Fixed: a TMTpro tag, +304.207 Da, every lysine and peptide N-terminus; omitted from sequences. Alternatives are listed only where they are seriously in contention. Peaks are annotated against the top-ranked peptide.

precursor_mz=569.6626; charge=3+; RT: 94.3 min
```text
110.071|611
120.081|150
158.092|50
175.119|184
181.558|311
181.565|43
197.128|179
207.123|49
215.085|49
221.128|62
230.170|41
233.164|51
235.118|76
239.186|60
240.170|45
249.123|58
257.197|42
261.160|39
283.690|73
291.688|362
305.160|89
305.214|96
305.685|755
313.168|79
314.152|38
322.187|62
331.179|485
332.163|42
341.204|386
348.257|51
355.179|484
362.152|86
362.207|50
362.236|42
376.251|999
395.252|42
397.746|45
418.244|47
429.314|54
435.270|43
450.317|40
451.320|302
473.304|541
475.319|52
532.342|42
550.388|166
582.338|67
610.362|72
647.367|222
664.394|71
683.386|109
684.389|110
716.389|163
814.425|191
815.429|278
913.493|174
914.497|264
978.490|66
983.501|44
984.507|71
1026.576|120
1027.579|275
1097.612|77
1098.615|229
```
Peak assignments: y1 at 175.119, y2 at 322.187, y3 at 435.270, y4 at 582.338, y5 at 683.386, y6 at 814.425, y7 at 913.493, y8 at 1026.576, y9 at 1097.612, b1 at 376.251, b2 at 473.304, b3 at 610.362, b3++ at 305.685, b4++ at 341.204, b5++ at 397.746, y1-NH3 at 158.092, y2-NH3 at 305.160, y3-NH3 at 418.244, b10-H2O++ at 684.389, a1 at 348.257, int PH-CO at 207.123, int TF-CO at 221.128, int FL-CO at 233.164, int PH at 235.118, int TF at 249.123, int FL at 261.160, int VMT-H2O at 314.152, int VMT at 332.163, int TFL at 362.207, imm H at 110.071, imm F at 120.081, tag ion at 305.214
Suggested sequence: APHALVMTFLFR
Est. probability: 99%
Modifications: only the fixed ones
Theoretical neutral mass: 1705.9663 Da
Mass error: -0.2 ppm
Intensity explained: 54%
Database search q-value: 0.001
Taxon: Homo sapiens
Order not fixed by the main ion series: none

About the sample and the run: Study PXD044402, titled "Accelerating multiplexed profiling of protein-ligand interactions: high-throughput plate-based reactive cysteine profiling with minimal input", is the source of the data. This one is from Homo sapiens. Recorded for this sample: strain: HEK293T; material: cell lysate; extract: DBIA-labelled cysteine peptides, streptavidin enrichment. The digestion used trypsin. Tandem mass spectra were obtained on Orbitrap Eclipse by means of HCD fragmentation.